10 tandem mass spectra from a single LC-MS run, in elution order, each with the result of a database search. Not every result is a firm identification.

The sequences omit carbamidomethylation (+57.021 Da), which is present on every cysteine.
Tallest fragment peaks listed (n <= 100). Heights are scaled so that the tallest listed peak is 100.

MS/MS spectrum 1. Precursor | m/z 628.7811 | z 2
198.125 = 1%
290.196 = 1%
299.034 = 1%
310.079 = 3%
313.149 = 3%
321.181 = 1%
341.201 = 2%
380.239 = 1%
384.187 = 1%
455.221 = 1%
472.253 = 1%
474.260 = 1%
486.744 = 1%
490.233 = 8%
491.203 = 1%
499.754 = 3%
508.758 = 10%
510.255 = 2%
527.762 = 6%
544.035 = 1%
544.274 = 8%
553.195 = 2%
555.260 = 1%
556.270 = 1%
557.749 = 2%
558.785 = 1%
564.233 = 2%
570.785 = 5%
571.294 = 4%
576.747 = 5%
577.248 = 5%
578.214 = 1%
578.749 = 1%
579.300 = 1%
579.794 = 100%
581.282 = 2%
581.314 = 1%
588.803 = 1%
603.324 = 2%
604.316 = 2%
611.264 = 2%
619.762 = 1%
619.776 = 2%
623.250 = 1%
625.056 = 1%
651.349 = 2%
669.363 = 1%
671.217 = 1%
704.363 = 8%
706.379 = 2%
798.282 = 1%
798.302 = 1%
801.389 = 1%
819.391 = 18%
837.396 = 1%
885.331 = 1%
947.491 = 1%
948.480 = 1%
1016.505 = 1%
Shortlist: {"AAS(+79.97)KDTISNNR": "99%"}
Fragment annotation:
* 490.233 = y4
* 603.324 = y5
* 704.363 = y6
* 819.391 = y7
* 947.491 = y8
* 557.749 = y9^2
* 310.079 = b3
* 553.195 = b5
* 801.389 = y7-H2O
* 1016.505 = y9-H3PO4
* 508.758 = y9-H3PO4^2
* 544.274 = y10-H3PO4^2
* 455.221 = b5-H3PO4
* 556.270 = b6-H3PO4
* 669.363 = b7-H3PO4
* 579.794 = precursor-H3PO4^2
* 619.776 = precursor-H2O^2

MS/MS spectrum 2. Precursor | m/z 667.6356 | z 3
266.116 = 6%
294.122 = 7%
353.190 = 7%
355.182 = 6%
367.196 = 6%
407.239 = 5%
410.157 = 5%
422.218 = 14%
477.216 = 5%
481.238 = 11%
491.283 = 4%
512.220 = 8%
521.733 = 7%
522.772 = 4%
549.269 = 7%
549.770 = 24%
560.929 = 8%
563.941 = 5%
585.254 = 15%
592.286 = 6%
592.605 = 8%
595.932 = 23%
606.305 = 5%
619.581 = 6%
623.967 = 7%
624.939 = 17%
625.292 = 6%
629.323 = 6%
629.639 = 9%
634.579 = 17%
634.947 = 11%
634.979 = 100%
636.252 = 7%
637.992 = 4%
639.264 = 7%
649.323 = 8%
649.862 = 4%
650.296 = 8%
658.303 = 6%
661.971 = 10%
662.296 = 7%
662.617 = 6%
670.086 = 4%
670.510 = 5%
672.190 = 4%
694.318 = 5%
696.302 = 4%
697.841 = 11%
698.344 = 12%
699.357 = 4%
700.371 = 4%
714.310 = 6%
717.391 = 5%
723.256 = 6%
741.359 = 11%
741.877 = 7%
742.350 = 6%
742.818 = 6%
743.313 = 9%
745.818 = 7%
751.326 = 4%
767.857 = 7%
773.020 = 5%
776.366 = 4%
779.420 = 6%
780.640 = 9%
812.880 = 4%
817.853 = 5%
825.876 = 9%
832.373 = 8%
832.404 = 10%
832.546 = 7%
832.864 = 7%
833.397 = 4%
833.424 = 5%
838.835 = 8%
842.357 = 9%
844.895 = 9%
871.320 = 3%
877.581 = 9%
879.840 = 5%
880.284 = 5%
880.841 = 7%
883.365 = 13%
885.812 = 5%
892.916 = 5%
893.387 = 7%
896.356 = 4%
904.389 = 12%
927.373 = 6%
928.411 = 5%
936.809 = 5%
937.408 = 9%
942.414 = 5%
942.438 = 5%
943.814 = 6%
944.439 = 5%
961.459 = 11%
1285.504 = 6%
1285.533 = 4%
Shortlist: {"KSHS(+79.97)SPSLHQDEAPTTAK": "65%", "KSHSS(+79.97)PSLHQDEAPTTAK": "25%", "KS(+79.97)HSSPSLHQDEAPTTAK": "10%"}
Fragment annotation for the first candidate:
* 717.391 = y7
* 832.404 = y8
* 549.269 = y10^2
* 649.323 = y12^2
* 697.841 = y13^2
* 741.359 = y14^2
* 893.387 = y16^2
* 595.932 = y16^3
* 624.939 = y17^3
* 353.190 = b3
* 904.389 = b8
* 585.254 = b10^2
* 742.818 = b13^2
* 699.357 = y7-H2O
* 942.438 = y9-H2O
* 928.411 = y17-NH3^2
* 422.218 = b4-H3PO4
* 606.305 = b6-H3PO4
* 512.220 = b9-H2O^2
* 658.303 = b12-H3PO4^2
* 742.350 = b14-H3PO4^2
* 832.864 = b15-H2O^2
* 883.365 = b16-H2O^2
* 634.979 = precursor-H3PO4^3
* 661.971 = precursor-NH3^3
* 698.344 = y13^2 M+1

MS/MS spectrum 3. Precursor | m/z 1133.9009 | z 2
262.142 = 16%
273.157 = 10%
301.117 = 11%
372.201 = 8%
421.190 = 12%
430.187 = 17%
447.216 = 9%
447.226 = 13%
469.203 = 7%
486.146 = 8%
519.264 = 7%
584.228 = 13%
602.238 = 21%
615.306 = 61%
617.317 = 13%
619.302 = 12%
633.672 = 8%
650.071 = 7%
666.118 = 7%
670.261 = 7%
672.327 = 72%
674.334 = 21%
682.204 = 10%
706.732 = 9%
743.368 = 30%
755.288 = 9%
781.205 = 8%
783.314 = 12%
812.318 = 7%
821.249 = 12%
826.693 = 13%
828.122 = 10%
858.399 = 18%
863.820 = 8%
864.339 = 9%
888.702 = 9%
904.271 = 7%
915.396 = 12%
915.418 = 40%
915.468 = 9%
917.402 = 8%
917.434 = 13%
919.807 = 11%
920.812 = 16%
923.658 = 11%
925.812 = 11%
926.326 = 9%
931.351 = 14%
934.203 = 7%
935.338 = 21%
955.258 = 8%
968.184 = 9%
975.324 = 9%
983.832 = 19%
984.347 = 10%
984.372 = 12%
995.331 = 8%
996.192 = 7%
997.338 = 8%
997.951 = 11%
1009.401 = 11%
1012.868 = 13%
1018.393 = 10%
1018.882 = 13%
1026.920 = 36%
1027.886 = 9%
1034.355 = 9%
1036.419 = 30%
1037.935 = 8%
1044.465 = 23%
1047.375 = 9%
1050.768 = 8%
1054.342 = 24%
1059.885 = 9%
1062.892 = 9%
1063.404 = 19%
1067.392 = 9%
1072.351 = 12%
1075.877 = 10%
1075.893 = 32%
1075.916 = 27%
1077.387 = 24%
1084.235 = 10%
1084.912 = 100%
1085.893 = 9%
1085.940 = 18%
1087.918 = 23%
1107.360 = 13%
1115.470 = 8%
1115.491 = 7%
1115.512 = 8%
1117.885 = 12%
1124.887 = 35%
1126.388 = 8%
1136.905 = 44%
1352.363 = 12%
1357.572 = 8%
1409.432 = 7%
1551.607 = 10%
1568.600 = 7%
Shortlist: {"NSVEGDS(+79.97)TS(+79.97)DAEGDAGPAGQDK": "25%", "NS(+79.97)VEGDSTS(+79.97)DAEGDAGPAGQDK": "20%", "NSVEGDST(+79.97)S(+79.97)DAEGDAGPAGQDK": "15%", "NSVEGDS(+79.97)T(+79.97)SDAEGDAGPAGQDK": "15%"}
Fragment annotation for the first candidate:
* 262.142 = y2
* 447.216 = y4
* 615.306 = y6
* 672.327 = y7
* 743.368 = y8
* 858.399 = y9
* 915.418 = y10
* 1044.465 = y11
* 1115.491 = y12
* 983.832 = y19^2
* 430.187 = b4
* 602.238 = b6
* 1409.432 = b13
* 975.324 = y19-NH3^2
* 984.372 = y20-H3PO4^2
* 1027.886 = y21-H3PO4^2
* 469.203 = b5-H2O
* 584.228 = b6-H2O
* 1054.342 = b10-H3PO4
* 273.157 = a3
* 1084.912 = precursor-H3PO4^2
* 1124.887 = precursor-H2O^2
* 301.117 = int. GQD

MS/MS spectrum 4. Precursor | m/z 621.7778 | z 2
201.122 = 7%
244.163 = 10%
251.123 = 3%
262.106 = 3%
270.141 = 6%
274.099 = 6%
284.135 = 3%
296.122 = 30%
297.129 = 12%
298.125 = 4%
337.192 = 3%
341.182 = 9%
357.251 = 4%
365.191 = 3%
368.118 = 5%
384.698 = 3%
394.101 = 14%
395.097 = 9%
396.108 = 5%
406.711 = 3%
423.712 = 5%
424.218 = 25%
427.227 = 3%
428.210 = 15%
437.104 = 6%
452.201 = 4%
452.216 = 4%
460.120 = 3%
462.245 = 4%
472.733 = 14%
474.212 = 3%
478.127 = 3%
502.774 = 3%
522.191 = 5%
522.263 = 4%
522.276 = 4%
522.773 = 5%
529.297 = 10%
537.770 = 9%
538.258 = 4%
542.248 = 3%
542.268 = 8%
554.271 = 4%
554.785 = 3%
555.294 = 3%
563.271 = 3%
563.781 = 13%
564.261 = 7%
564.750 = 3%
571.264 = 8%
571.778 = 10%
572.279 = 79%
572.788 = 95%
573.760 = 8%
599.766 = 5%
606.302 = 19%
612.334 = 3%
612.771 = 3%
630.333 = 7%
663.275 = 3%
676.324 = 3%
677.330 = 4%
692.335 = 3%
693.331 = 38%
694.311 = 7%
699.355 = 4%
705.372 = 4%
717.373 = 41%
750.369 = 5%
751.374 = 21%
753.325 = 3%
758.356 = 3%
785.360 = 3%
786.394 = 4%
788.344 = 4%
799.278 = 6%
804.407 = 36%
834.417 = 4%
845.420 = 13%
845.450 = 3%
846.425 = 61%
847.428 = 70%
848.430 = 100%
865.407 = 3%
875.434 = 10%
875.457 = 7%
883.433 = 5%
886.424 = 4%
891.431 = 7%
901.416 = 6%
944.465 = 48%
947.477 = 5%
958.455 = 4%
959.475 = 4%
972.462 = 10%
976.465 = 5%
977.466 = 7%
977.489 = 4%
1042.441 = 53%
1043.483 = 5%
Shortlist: {"TVS(+79.97)ASSTGDLPK": "99%"}
Fragment annotation:
* 244.163 = y2
* 357.251 = y3
* 529.297 = y5
* 717.373 = y7
* 804.407 = y8
* 875.457 = y9
* 1042.441 = y10
* 571.264 = y11^2
* 201.122 = b2
* 368.118 = b3
* 612.334 = y6-H2O
* 699.355 = y7-H2O
* 786.394 = y8-H2O
* 944.465 = y10-H3PO4
* 472.733 = y10-H3PO4^2
* 522.276 = y11-H3PO4^2
* 270.141 = b3-H3PO4
* 341.182 = b4-H3PO4
* 428.210 = b5-H3PO4
* 788.344 = b9-H3PO4
* 901.416 = b10-H3PO4
* 572.788 = precursor-H3PO4^2
* 612.771 = precursor-H2O^2
* 522.773 = y11-H3PO4^2 M+1

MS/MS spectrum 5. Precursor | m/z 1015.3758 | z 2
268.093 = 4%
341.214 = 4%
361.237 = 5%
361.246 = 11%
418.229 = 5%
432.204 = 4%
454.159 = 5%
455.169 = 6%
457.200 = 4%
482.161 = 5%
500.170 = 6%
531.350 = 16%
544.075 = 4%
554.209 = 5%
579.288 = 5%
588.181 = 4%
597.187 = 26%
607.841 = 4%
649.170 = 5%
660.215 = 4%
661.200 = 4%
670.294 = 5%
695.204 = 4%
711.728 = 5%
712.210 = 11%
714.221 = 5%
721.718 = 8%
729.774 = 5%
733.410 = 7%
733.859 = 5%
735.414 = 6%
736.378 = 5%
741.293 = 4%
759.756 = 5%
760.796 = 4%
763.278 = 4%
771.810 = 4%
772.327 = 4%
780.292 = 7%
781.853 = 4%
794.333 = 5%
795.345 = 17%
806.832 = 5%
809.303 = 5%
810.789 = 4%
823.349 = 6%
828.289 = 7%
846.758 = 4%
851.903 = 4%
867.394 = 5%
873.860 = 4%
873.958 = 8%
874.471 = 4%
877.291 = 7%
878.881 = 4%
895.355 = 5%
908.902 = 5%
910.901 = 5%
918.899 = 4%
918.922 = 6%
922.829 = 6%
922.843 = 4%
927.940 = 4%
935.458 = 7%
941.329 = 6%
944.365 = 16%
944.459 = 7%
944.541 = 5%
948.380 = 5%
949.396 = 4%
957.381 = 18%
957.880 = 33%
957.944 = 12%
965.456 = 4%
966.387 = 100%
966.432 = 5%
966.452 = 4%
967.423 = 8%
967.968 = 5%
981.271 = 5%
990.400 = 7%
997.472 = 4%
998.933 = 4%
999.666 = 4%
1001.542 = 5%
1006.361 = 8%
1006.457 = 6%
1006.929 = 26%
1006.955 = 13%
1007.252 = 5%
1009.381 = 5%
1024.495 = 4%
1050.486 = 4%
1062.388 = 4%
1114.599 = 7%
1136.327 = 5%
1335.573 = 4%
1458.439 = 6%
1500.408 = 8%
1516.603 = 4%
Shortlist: {"GGDDHDDTS(+79.97)DSDSDGLTLK": "75%", "GGDDHDDT(+79.97)SDSDSDGLTLK": "25%"}
Fragment annotation for the first candidate:
* 361.246 = y3
* 531.350 = y5
* 733.410 = y7
* 935.458 = y9
* 1050.486 = y10
* 482.161 = b5
* 597.187 = b6
* 712.210 = b7
* 649.170 = b12^2
* 1335.573 = y13-H3PO4
* 794.333 = y15-H3PO4^2
* 1458.439 = b15-H3PO4
* 966.387 = precursor-H3PO4^2
* 1006.361 = precursor-H2O^2

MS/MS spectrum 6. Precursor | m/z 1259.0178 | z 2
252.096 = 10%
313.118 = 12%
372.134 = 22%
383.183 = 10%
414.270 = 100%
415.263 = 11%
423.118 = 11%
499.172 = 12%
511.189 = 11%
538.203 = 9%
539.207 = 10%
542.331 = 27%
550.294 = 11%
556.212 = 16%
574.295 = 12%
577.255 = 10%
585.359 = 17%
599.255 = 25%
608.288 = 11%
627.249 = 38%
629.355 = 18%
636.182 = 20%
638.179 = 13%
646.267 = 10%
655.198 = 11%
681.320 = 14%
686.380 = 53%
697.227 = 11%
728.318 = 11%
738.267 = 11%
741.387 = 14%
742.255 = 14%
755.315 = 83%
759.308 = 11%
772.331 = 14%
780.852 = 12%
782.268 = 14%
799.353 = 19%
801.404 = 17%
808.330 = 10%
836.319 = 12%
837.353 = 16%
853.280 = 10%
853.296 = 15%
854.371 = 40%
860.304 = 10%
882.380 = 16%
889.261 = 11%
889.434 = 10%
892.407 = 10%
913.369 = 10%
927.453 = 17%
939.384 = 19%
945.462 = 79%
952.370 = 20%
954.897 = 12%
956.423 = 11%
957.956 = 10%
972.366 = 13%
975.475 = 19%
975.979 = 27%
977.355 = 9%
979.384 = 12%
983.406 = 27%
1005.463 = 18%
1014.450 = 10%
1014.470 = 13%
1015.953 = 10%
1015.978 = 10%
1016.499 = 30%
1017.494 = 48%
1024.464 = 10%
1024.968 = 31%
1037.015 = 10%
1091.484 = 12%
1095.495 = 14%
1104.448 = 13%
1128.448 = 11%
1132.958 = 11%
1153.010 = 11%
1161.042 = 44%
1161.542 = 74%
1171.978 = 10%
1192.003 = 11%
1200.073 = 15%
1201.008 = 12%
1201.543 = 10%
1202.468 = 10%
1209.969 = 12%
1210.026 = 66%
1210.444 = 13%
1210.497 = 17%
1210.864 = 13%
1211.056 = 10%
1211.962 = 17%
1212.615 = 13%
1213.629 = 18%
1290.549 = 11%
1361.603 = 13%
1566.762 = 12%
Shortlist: {"ACAS(+79.97)PSAQVEGS(+79.97)PVAGSDGSQPAVK": "98%"}
Fragment annotation:
* 414.270 = y4
* 542.331 = y5
* 629.355 = y6
* 686.380 = y7
* 801.404 = y8
* 945.462 = y10
* 1016.499 = y11
* 1212.615 = y13
* 1024.464 = y21^2
* 853.296 = b8
* 952.370 = b9
* 927.453 = y10-H2O
* 1361.603 = y14-H2O
* 681.320 = y14-H2O^2
* 1566.762 = y17-H3PO4
* 975.475 = y21-H3PO4^2
* 1015.953 = y21-NH3^2
* 372.134 = b4-H3PO4
* 556.212 = b6-H3PO4
* 636.182 = b6-H2O
* 627.249 = b7-H3PO4
* 755.315 = b8-H3PO4
* 854.371 = b9-H3PO4
* 983.406 = b10-H3PO4
* 1210.026 = precursor-H3PO4^2
* 975.979 = y21-H3PO4^2 M+1
* 1213.629 = y13 M+1

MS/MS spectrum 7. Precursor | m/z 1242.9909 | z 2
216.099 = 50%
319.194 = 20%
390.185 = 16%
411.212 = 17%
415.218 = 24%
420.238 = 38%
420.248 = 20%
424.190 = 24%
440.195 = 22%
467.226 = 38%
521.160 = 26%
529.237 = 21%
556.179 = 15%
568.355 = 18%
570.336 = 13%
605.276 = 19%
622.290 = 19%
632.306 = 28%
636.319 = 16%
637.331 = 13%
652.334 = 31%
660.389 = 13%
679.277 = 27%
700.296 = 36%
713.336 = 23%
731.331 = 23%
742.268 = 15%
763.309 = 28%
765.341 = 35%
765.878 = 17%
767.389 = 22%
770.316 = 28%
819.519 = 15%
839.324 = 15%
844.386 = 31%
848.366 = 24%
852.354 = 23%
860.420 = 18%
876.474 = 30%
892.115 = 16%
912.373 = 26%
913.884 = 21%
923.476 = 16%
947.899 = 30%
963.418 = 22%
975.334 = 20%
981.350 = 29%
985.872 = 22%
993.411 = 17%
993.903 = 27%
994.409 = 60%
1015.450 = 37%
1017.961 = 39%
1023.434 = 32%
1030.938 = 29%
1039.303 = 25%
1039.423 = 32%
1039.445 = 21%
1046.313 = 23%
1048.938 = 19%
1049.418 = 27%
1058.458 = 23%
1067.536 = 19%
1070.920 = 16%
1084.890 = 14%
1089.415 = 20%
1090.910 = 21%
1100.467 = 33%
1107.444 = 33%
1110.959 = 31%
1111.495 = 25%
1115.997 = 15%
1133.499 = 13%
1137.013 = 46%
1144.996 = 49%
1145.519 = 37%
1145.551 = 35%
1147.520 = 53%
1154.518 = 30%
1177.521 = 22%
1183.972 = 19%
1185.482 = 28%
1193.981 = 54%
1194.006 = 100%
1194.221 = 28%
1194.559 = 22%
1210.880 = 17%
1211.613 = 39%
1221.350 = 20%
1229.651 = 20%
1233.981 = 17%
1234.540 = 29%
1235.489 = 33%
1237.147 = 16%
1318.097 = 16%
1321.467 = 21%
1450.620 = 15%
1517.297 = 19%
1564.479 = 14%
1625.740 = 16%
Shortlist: {"S(+79.97)WKPCLSPKS(+79.97)DCENSETATK": "50%", "S(+79.97)WKPCLS(+79.97)PKSDCENSETATK": "40%"}
Fragment annotation for the first candidate:
* 319.194 = y3
* 420.248 = y4
* 636.319 = y6
* 1039.445 = y9
* 1321.467 = y11
* 852.354 = b6
* 993.411 = y17-H2O^2
* 993.903 = y17-NH3^2
* 1147.520 = b9-NH3
* 1194.006 = precursor-H3PO4^2
* 1233.981 = precursor-H2O^2
* 994.409 = y17-NH3^2 M+1

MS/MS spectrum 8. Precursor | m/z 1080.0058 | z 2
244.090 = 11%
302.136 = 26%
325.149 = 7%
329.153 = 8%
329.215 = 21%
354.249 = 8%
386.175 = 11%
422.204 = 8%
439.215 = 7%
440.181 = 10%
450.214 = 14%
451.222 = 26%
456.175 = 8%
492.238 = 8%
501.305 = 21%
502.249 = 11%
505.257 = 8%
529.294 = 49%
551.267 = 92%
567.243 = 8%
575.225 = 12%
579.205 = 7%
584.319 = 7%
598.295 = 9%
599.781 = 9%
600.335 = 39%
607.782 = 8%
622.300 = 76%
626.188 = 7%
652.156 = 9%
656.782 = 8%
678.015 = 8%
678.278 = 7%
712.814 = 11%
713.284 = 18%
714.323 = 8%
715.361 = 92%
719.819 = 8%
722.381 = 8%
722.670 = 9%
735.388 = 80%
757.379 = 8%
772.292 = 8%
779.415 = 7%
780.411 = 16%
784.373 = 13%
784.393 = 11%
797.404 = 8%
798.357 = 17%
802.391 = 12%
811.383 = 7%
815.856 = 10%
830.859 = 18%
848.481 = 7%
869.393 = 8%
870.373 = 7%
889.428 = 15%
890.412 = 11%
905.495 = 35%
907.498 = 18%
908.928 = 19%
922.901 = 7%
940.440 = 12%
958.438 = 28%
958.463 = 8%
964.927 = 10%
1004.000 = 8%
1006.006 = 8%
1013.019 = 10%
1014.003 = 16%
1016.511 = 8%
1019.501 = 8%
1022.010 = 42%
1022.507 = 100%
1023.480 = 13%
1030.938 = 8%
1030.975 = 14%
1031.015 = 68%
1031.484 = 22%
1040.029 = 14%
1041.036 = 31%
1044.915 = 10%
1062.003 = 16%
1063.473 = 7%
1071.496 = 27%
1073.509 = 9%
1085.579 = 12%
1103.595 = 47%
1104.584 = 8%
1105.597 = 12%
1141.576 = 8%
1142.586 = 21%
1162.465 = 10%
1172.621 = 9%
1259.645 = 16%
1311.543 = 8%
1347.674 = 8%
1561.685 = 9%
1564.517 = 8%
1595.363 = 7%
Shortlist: {"KVTAEADSSS(+79.97)PTGILATSESK": "98%"}
Fragment annotation:
* 450.214 = y4
* 551.267 = y5
* 622.300 = y6
* 735.388 = y7
* 848.481 = y8
* 905.495 = y9
* 1103.595 = y11
* 815.856 = y16^2
* 329.215 = b3
* 529.294 = b5
* 600.335 = b6
* 715.361 = b7
* 802.391 = b8
* 889.428 = b9
* 1311.543 = b13
* 712.814 = b14^2
* 1085.579 = y11-H2O
* 1172.621 = y12-H3PO4
* 1259.645 = y13-H3PO4
* 714.323 = y14-NH3^2
* 784.393 = b8-H2O
* 958.438 = b10-H3PO4
* 890.412 = b18-NH3^2
* 501.305 = a5
* 1031.015 = precursor-H3PO4^2
* 1071.496 = precursor-NH3^2
* 302.136 = int. TAE

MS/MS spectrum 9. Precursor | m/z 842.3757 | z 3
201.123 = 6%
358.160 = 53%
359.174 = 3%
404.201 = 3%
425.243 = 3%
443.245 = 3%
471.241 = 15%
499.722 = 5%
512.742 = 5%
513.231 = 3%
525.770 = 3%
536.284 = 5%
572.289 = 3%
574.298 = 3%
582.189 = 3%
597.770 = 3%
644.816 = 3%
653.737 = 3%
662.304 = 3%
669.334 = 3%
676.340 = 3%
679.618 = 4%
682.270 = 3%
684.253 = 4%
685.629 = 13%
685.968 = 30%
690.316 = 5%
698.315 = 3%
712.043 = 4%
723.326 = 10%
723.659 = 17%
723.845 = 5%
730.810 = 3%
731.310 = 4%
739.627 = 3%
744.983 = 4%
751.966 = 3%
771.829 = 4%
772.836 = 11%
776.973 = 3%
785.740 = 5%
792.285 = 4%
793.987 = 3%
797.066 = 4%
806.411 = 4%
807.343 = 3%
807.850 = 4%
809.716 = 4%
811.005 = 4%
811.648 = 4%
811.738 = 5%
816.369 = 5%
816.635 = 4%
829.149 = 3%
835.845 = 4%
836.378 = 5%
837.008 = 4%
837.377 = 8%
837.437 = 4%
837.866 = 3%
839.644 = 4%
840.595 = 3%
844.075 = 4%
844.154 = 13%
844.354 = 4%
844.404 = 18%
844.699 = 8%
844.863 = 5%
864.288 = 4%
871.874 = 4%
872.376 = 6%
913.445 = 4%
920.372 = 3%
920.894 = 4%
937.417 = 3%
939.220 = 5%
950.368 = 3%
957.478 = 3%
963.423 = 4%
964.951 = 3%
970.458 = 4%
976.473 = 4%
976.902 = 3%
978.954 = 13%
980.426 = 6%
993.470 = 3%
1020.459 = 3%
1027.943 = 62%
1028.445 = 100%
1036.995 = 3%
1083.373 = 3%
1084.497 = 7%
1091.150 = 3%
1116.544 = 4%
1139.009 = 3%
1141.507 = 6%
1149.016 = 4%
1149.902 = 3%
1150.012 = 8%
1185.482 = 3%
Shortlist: {"DLELPSQEAPSFQGTES(+79.97)PKPCK": "80%", "DLELPSQEAPSFQGT(+79.97)ESPKPCK": "5%"}
Fragment annotation for the first candidate:
* 404.201 = y3
* 771.829 = y13^2
* 807.343 = y14^2
* 871.874 = y15^2
* 1027.943 = y18^2
* 1084.497 = y19^2
* 723.326 = y19^3
* 1149.016 = y20^2
* 358.160 = b3
* 471.241 = b4
* 978.954 = y18-H3PO4^2
* 201.123 = a2
* 809.716 = precursor-H3PO4^3
* 836.378 = precursor-H2O^3
* 513.231 = int. PSQEA
* 723.659 = y19^3 M+1
* 807.850 = y14^2 M+1
* 872.376 = y15^2 M+1
* 1028.445 = y18^2 M+1

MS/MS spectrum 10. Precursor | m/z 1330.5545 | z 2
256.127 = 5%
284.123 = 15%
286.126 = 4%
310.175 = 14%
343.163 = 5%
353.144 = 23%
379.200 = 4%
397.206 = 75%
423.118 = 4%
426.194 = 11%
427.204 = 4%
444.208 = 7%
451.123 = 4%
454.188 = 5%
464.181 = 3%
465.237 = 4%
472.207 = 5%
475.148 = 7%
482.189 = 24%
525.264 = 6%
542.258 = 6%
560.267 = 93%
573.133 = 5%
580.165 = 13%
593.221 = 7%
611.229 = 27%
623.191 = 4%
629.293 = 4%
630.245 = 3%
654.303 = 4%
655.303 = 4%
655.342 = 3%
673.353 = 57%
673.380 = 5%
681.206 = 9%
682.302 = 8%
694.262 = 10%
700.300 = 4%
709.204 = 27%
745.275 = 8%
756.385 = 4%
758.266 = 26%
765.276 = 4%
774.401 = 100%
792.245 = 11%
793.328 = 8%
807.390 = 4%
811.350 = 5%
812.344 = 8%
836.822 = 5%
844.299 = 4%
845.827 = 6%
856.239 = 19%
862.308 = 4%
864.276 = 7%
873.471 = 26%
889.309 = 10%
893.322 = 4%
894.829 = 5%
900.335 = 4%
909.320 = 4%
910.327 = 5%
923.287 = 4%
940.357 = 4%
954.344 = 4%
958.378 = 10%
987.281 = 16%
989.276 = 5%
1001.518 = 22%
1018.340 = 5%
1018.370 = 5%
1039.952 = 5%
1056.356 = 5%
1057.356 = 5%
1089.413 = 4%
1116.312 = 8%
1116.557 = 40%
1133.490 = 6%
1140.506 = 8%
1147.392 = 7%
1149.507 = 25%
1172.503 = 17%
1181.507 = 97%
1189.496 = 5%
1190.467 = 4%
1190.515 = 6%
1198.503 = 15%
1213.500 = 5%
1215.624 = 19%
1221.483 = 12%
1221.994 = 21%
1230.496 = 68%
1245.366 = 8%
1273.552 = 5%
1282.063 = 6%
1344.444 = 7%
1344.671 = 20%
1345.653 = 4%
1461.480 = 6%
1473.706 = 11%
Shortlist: {"SLPGES(+79.97)EEM(+15.99)MEEVDQVTLYSYK": "99%"}
Fragment annotation:
* 310.175 = y2
* 397.206 = y3
* 560.267 = y4
* 673.353 = y5
* 774.401 = y6
* 873.471 = y7
* 1001.518 = y8
* 1116.557 = y9
* 1215.624 = y10
* 1344.671 = y11
* 1473.706 = y12
* 1230.496 = y20^2
* 909.320 = b8
* 1056.356 = b9
* 379.200 = y3-H2O
* 542.258 = y4-H2O
* 655.342 = y5-H2O
* 756.385 = y6-H2O
* 1039.952 = y17-H3PO4^2
* 1181.507 = y20-H3PO4^2
* 1221.483 = y20-H2O^2
* 1221.994 = y20-NH3^2
* 682.302 = b7-H3PO4
* 811.350 = b8-H3PO4
* 958.378 = b9-H3PO4
* 1089.413 = b10-H3PO4
* 284.123 = int. PGE
* 343.163 = int. VDQ
* 444.208 = int. DQVT
* 451.123 = int. PGES(+79.97)
* 465.237 = int. TLYS
* 580.165 = int. PGES(+79.97)E
* 709.204 = int. PGES(+79.97)EE
* 1057.356 = b9 M+1

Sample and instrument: Organism of origin: Homo sapiens. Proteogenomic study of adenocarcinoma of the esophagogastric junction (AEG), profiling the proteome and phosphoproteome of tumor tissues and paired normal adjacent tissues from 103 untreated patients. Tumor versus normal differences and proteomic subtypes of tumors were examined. Protease used: trypsin. The instrument used was autoflex.